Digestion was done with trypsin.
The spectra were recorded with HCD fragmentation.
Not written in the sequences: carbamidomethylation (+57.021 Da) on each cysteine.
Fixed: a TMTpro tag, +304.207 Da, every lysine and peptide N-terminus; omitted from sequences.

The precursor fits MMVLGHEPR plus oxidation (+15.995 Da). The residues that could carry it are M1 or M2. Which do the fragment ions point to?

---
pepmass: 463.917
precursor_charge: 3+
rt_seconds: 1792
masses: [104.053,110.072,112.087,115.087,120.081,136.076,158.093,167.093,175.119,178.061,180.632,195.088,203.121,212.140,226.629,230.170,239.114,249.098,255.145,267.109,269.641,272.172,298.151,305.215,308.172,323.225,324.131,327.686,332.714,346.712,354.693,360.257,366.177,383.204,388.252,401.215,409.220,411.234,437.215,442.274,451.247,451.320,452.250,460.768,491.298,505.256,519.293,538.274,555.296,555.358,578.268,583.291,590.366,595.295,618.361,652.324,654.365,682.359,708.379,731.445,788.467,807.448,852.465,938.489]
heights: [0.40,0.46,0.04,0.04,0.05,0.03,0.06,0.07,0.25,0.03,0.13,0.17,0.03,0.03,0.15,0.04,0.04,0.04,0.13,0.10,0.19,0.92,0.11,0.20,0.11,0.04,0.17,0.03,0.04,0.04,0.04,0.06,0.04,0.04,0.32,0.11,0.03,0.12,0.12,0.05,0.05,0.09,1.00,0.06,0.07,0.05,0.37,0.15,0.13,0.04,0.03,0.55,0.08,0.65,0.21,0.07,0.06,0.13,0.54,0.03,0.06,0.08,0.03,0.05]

The modification is on M1: M(ox)MVLGHEPR. On the basis of b1 at 452.250 and y8 at 938.489, the site that fits is M1, not M2.

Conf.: confident, 99%
Annotated peaks:
104.053: immonium M
110.072: immonium H
112.087: immonium R-NH3
158.093: y1-NH3
167.093: GH-CO internal
175.119: y1
195.088: GH internal
239.114: HE-CO internal
249.098: HE-H2O internal
255.145: y2-NH3
267.109: HE internal
269.641: y4^2
272.172: y2
298.151: y5^2
305.215: whole tag
308.172: LGH internal
324.131: GHE internal
354.693: y6^2
383.204: y3-H2O
401.215: y3
437.215: LGHE internal
452.250: b1
519.293: b2-CH4SO
538.274: y4
555.296: a2
578.268: y5-NH3
583.291: b2
595.295: y5
618.361: b3-CH4SO
654.365: a3
682.359: b3
708.379: y6
731.445: b4-CH4SO
788.467: b5-CH4SO
807.448: y7
852.465: b5
938.489: y8